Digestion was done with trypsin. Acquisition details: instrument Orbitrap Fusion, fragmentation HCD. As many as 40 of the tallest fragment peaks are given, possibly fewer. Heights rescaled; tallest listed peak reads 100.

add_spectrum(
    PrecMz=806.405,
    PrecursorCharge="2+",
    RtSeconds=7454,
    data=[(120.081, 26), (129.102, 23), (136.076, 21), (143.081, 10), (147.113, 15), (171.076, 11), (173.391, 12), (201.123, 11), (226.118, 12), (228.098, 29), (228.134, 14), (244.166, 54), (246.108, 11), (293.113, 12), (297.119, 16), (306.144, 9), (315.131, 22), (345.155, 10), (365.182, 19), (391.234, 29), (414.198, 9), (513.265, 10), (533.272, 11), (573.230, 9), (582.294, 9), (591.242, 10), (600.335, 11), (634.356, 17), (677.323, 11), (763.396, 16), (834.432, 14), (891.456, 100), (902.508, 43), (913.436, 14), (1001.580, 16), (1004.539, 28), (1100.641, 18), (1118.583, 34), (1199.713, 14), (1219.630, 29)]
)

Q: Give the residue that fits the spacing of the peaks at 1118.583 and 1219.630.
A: Difference 101.047, in line with threonine (T) (residue mass 101.048).

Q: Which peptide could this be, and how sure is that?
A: STGFTNLGAEGSVFPK
Estimated confidence: very high, 99%
Competing matches: none

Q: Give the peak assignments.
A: y1 at 147.113, y2 at 244.166, y3 at 391.234, y6 at 634.356, y7 at 763.396, y8 at 834.432, y9 at 891.456, y10 at 1004.539, y11 at 1118.583, y12 at 1219.630, b3 at 246.108, y1-18 at 129.102, b2-18 at 171.076, b3-18 at 228.098, b6-17 at 591.242, internal NL at 228.134, internal TGF at 306.144, internal GAEG at 315.131, Imm-F at 120.081